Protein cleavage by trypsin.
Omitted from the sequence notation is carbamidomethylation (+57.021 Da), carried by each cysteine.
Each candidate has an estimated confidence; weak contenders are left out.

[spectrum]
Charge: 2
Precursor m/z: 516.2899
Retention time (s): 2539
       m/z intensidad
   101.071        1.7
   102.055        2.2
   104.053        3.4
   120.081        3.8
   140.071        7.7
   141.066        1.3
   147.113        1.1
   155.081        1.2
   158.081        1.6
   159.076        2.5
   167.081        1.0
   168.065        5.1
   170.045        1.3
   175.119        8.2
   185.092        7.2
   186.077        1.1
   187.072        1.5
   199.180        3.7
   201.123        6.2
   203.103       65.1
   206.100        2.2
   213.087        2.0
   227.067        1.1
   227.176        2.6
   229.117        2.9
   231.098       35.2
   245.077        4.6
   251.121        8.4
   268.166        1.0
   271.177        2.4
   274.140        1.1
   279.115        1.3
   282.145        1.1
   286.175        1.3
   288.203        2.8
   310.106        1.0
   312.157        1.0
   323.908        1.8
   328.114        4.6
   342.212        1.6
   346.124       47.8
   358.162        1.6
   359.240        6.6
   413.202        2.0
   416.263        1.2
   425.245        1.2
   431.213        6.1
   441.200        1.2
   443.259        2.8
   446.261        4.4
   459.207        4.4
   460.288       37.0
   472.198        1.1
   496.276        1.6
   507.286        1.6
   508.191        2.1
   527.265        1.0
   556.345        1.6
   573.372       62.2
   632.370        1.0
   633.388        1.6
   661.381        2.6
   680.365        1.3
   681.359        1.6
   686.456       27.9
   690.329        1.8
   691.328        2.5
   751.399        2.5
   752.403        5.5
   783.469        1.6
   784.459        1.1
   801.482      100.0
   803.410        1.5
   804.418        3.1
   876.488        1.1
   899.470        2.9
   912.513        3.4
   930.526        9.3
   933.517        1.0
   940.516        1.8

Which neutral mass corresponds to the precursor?
Neutral mass: 1030.565 Da; formula: (m/z − 1.00728) × 2.

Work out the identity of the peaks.
175.119 y(1) +R, 288.203 y(2) +I, 359.240 y(3) +A, 460.288 y(4) +T, 573.372 y(5) +I, 686.456 y(6) +I, 801.482 y(7) +D, 930.526 y(8) +E, 231.098 b(2) +TE, 346.124 b(3) +D, 459.207 b(4) +I, 271.177 y(2)-NH3, 342.212 y(3)-NH3, 443.259 y(4)-NH3, 556.345 y(5)-NH3, 783.469 y(7)-H2O, 784.459 y(7)-NH3, 912.513 y(8)-H2O, 213.087 b(2)-H2O, 328.114 b(3)-H2O, 441.200 b(4)-H2O, 203.103 a(2), 431.213 a(4), 507.286 parent-H2O^2+, 199.180 internal-II-CO, 201.123 internal-DI-CO, 227.067 internal-ED-H2O, 227.176 internal-II, 229.117 internal-DI, 245.077 internal-ED, 268.166 internal-ITA-H2O, 286.175 internal-ITA, 358.162 internal-EDI, 102.055 imm. E

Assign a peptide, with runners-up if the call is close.
TEDIITAIR, 99%

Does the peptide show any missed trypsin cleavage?
No.